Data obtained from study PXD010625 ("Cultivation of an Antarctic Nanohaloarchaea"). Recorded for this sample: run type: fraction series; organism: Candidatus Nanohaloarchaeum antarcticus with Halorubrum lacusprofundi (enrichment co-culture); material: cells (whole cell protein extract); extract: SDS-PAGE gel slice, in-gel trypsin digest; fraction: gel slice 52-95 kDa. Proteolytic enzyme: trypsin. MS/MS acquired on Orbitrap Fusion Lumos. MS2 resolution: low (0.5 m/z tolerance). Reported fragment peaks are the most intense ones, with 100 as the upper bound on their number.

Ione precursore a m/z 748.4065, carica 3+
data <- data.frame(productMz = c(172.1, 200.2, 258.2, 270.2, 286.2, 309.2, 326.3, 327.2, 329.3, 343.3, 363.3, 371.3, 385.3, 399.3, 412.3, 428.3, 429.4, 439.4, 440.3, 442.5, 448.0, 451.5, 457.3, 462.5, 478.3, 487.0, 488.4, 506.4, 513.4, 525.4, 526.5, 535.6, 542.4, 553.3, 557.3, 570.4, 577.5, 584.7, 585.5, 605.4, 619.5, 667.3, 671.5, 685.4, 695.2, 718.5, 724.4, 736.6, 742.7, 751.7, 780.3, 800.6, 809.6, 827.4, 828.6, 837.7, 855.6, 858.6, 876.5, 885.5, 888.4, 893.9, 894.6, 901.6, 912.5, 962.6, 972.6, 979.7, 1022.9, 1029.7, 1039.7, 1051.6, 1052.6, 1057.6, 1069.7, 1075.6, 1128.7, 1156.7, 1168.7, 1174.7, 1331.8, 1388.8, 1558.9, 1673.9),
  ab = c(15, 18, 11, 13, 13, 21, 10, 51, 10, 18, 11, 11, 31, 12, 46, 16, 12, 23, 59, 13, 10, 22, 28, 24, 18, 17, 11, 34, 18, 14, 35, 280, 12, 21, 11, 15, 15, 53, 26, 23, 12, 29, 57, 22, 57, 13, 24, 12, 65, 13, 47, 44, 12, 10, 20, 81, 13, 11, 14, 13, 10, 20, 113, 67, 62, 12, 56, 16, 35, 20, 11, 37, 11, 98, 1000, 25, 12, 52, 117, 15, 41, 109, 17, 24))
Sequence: QASGLIDGLGYVPATESAKPLR
Match confidence: 99%
Modifications: none
Formula: C99H163N27O32
Monoisotopic mass: 2242.1957 Da
Mass error: +0.9 ppm
Matched intensity: 71%
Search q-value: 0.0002
Observed mass: 2242.198 Da
Residues the ladder does not order: Q1-A2, S3-L5, G8-L9, S17-K19, P20-R22
Marked peaks: {"327.2": "b_4-NH3", "385.3": "y_3", "440.3": "b_5-NH3", "451.5": "y_8++", "457.3": "b_5", "535.6": "y_10++", "553.3": "b_6-NH3", "671.5": "y_6", "685.4": "b_7", "695.2": "y_13++", "724.4": "b_8-H2O", "780.3": "y_15++", "800.6": "y_7", "837.7": "y_16++", "901.6": "y_8", "912.5": "b_10", "972.6": "y_9", "1022.9": "y_20++", "1051.6": "y_10-H2O", "1052.6": "y_10-H2O 13C", "1057.6": "b_11-H2O or y_21++", "1069.7": "y_10", "1075.6": "b_11", "1156.7": "b_12-H2O", "1168.7": "y_11", "1174.7": "b_12", "1331.8": "y_12", "1388.8": "y_13", "1558.9": "y_15", "1673.9": "y_16"}